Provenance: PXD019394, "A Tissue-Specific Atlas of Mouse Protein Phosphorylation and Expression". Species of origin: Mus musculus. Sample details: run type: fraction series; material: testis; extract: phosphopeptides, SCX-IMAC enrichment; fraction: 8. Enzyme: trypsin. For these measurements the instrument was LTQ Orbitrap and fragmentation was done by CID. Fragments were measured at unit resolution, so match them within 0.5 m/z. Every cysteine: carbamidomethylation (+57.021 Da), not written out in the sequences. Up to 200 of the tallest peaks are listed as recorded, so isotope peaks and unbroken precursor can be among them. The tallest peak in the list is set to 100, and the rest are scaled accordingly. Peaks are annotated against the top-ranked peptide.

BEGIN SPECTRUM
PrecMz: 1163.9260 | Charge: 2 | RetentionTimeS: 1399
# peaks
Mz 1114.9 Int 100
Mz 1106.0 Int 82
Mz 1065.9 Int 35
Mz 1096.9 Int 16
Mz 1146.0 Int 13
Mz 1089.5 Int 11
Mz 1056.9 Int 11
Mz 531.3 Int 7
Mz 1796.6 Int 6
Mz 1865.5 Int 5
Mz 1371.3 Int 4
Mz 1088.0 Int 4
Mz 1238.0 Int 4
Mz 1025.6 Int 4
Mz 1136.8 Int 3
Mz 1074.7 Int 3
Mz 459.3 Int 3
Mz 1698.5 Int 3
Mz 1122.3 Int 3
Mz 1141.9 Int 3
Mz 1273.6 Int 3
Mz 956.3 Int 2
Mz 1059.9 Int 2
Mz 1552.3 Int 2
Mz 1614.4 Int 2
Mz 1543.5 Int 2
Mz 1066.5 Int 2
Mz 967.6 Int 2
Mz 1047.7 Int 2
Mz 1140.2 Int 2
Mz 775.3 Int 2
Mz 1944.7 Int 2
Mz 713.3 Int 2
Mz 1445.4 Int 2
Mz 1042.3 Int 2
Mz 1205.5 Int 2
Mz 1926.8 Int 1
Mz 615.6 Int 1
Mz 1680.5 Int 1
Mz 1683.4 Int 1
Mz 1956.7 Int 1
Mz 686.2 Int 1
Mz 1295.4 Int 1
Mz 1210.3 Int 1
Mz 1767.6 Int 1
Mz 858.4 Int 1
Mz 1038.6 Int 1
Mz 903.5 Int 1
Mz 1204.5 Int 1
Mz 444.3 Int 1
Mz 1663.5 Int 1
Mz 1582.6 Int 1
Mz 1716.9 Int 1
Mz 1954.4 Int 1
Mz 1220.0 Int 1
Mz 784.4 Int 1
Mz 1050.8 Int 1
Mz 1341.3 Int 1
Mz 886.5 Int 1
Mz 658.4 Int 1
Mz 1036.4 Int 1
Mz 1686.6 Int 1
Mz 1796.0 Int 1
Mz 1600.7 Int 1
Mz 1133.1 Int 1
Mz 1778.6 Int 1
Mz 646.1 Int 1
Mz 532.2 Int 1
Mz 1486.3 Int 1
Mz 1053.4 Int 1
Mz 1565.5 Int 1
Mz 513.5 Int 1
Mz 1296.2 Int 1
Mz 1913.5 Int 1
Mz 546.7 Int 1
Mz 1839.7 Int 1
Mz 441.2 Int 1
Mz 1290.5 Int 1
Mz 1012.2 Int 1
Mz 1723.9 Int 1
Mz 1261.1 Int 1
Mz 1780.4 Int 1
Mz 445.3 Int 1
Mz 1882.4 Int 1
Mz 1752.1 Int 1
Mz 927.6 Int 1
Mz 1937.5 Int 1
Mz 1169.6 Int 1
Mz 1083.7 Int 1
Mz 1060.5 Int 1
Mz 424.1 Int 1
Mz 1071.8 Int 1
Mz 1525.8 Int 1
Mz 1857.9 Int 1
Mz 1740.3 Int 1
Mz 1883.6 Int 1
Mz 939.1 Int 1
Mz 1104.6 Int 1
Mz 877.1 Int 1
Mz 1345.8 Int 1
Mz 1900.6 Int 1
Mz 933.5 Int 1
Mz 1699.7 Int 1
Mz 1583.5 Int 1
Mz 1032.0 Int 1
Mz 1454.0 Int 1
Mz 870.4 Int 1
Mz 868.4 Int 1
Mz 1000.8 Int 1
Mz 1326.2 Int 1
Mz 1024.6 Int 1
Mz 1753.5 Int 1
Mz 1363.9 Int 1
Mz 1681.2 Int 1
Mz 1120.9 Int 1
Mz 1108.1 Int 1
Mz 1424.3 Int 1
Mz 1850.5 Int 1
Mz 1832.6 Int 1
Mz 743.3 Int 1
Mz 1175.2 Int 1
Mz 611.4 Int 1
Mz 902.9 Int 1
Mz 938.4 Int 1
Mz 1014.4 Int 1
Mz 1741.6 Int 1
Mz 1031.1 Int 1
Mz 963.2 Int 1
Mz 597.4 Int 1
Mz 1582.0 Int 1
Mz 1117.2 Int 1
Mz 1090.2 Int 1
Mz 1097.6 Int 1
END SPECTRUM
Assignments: 531.3 is y5 | 1089.5 is y10 | 1371.3 is y12 | 1543.5 is y14 | 1614.4 is y15 | 459.3 is b4 | 956.3 is b9 | 1552.3 is b14 | 1796.6 is b16 | 1273.6 is y12-H3PO4 | 686.2 is b7-H3PO4 | 743.3 is b8-H3PO4 | 1025.6 is b10-H3PO4 | 1698.5 is b16-H3PO4 | 1865.5 is b17-H2O | 1114.9 is parent-H3PO4++ | 532.2 is y5 isotope
Call: RQSSSS(+79.97)AGDS(+79.97)DGEQEDSPATR
ID confidence: 0.40
Alternative assignments: RQSSS(+79.97)SAGDS(+79.97)DGEQEDSPATR [0.30]; RQS(+79.97)SSSAGDS(+79.97)DGEQEDSPATR [0.15]; RQSS(+79.97)SSAGDS(+79.97)DGEQEDSPATR [0.15]
These differ only in where the modification sits.
From protein: N-alpha-acetyltransferase 38, NatC auxiliary subunit (Naa38, Q9D2U5); Taxon: Mus musculus